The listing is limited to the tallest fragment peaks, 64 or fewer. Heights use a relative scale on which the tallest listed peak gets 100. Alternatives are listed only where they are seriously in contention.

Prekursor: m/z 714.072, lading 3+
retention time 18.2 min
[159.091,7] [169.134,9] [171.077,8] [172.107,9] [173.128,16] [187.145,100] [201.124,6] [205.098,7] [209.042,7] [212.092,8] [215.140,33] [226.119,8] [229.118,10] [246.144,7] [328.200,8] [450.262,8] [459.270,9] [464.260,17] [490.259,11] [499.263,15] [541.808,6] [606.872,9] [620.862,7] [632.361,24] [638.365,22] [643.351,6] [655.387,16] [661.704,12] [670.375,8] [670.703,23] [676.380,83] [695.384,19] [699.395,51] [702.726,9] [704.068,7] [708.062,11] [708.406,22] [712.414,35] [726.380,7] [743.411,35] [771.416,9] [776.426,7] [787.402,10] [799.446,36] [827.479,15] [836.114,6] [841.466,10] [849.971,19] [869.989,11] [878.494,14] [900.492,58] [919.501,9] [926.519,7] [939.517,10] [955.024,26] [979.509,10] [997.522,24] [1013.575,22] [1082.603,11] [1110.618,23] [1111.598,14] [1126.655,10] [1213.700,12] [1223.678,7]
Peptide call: TLARSNQRSLITSGPVGRNL (prob. 0.99)
PTMs: none | Chemical formula: C89H158N32O29 | Calculated mass: 2139.1872 Da | Share of listed intensity explained: 62% | Cleavages seen: 14 of 19 | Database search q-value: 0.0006 | Source protein: Putative Vitamin B12 transporter BtuB (NITMOv2_1830, A0A0K2GBC1) | Residues the ladder does not order: T1-L2, A3-R4, S5-N6, P15-V16, N19-L20
Annotation: 173.13 int SL-CO, 187.15 a2, 201.12 int SL, 215.14 b2, 229.12 y2-NH3, 246.14 y2, 328.20 y6(2+), 459.27 y4, 464.26 b8(2+), 499.26 b9-NH3(2+), 620.86 b11(2+), 638.37 y6-NH3, 643.35 b6, 655.39 y6, 695.38 y7-NH3, 708.06 parent-H2O(3+), 708.41 parent-NH3(3+), 712.41 y7, 743.41 b14(2+), 771.42 b7, 799.45 y8, 841.47 b16(2+), 849.97 y16(2+), 869.99 b17(2+), 900.49 y9, 919.50 y17-NH3(2+), 939.52 b18-NH3(2+), 955.02 y18-NH3(2+), 997.52 b9-NH3, 1013.58 y10, 1110.62 b10-NH3, 1126.66 y11, 1213.70 y12, 1223.68 b11-NH3

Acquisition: Material from Nitrospira moscoviensis was analysed. Sample conditions: strain: M-1; genome: NZ_CP011801.1; material: cells; medium: NOB mineral salts medium with nitrite; setting: membrane bioreactor, steady state; extract: membrane protein fraction (DDM solubilised). The protease used was chymotrypsin. Mass spectrometer used: Q Exactive.